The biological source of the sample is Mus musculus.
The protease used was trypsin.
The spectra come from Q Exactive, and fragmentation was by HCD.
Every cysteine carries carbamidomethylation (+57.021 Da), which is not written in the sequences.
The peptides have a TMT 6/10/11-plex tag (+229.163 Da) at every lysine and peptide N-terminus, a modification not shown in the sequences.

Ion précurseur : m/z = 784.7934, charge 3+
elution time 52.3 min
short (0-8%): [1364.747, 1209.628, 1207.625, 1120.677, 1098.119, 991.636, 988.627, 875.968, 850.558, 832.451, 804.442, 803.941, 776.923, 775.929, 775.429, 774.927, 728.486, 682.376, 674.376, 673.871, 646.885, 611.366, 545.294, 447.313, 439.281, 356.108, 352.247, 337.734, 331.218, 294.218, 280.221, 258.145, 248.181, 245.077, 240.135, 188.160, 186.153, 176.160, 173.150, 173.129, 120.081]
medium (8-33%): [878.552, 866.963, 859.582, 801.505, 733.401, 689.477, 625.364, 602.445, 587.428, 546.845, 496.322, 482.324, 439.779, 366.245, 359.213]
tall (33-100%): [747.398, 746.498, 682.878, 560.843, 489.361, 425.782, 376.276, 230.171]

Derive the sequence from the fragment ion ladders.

Neutral precursor mass: 2351.358 Da, from m/z 784.7934 at charge 3+.

The y ladder begins at 19.018 (water plus a proton) and is read from the C-terminus:
y1 376.276: +357.258 = K(+229.16)
y2 489.361: +113.085 = L/I
y3 602.445: +113.084 = L/I
y4 689.477: +87.032 = S
y5 746.498: +57.021 = G
y6 859.582: +113.084 = L/I
y7 988.627: +129.045 = E
From: last y ion; to: whole peptide (MH+); difference: 1363.74 = residues left unassigned

b ladder from the N-terminus, baseline proton = 1.007:
b1 587.428: +586.421 = K(+229.16) with the terminal +229.16
b(n) 878.552: +291.124 = a mass that would fit Q + Y
b(n) 991.636: +113.084 = L/I
b(n) 1120.677: +129.041 = E
b(n) 1364.747: +244.070 = a mass that would fit D + E, or M(+15.99) + P

These steps get as far as K<291.124>LE<244.070>ELGSLLK, leaving the gaps open. Each L may be isoleucine.

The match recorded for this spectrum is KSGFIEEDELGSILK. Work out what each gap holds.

Gap 291.124 -> SGF (291.122)
Gap 244.070 -> ED (244.070)
The peptide's calculated mass is 2351.356 Da.

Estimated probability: 99%
Assignments: F immonium 120.08, cleaved tag 230.17, int(LGS-H2O) 240.14, int(ED) 245.08, int(LGS) 258.15, b1++ 294.22, b2++ 337.73, b3++ 366.25, y1 376.28, b4++ 439.78, y2 489.36, b5++ 496.32, b6++ 560.84, b1 587.43, y3 602.45, b7++ 625.36, b8-H2O++ 673.87, b8-H2O++ isotope 674.38, b8++ 682.88, y4 689.48, y5-H2O 728.49, y5 746.50, b9++ 747.40, b10++ 803.94, b10++ isotope 804.44, b11++ 832.45, a4 850.56, y6 859.58, b12-H2O++ 866.96, b12++ 875.97, b4 878.55, y7 988.63, b5 991.64, b6 1120.68, b8 1364.75